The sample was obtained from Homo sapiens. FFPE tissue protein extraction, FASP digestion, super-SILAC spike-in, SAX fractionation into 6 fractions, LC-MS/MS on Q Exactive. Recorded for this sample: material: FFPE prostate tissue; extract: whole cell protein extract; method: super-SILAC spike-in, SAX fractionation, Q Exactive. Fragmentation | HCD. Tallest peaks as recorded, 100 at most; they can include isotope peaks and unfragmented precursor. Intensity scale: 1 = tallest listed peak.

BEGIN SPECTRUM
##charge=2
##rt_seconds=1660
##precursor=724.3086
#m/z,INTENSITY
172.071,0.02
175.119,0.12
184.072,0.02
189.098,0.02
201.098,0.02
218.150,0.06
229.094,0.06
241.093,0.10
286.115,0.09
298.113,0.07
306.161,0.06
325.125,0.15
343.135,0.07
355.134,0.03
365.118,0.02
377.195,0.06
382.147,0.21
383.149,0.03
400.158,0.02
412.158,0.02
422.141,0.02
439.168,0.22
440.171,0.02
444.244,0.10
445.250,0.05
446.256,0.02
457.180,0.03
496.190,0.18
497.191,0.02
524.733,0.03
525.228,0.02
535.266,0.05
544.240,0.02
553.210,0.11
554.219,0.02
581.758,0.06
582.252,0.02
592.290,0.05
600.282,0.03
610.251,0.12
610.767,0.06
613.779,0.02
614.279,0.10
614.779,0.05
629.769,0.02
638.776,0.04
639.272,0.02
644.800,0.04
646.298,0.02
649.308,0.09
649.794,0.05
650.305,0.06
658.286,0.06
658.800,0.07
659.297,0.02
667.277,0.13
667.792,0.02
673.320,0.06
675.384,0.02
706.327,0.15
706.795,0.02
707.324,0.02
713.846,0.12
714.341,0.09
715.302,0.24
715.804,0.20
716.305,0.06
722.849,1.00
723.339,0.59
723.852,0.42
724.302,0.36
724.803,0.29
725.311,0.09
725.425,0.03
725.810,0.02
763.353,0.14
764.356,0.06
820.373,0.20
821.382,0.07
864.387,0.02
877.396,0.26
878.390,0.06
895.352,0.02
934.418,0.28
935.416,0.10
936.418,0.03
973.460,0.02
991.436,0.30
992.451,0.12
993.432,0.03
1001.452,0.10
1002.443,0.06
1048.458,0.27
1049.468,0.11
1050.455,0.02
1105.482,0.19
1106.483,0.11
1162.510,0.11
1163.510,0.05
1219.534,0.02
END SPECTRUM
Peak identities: y1 (175.119), y2 (306.161), y3 (377.195), y5 (535.266), y6 (592.290), y7 (649.308), y8 (706.327), y9 (763.353), y10 (820.373), y11 (877.396), y12 (934.418), y13 (991.436), y14 (1048.458), y14^2 (524.733), y15 (1105.482), y16 (1162.510), y16^2 (581.758), y17 (1219.534), y18^2 (638.776), b3 (172.071), b4 (229.094), b5 (286.115), b6 (343.135), b7 (400.158), b8 (457.180), y15-18^2 (544.240), y18-18^2 (629.769), y19-18^2 (658.286), b6-18 (325.125), b7-18 (382.147), b8-18 (439.168), b9-18 (496.190), b10-18 (553.210), b16-18 (895.352), a4 (201.098), p-18^2 (715.302), b7-18 M+1 (383.149), b8-18 M+1 (440.171), b9-18 M+1 (497.191), y18^2 M+1 (639.272), y7 M+1 (650.305), y8 M+1 (707.324), p-18^2 M+1 (715.804), p-18^2 M+2 (716.305), y9 M+1 (764.356), y10 M+1 (821.382), y12 M+1 (935.416), y12 M+2 (936.418), y14 M+1 (1049.468), y15 M+1 (1106.483), y16 M+1 (1163.510)
Ranking:
#1 GGGGGGGGGGGGGGGGGTAMR	0.99
Calculated monoisotopic mass: 1446.6018 Da | Error: +0.6 ppm | Share of listed intensity explained: 51% | Bonds covered: 17 of 20 | Measured neutral mass: 1446.603 Da | Residues the ladder does not order: G17-T18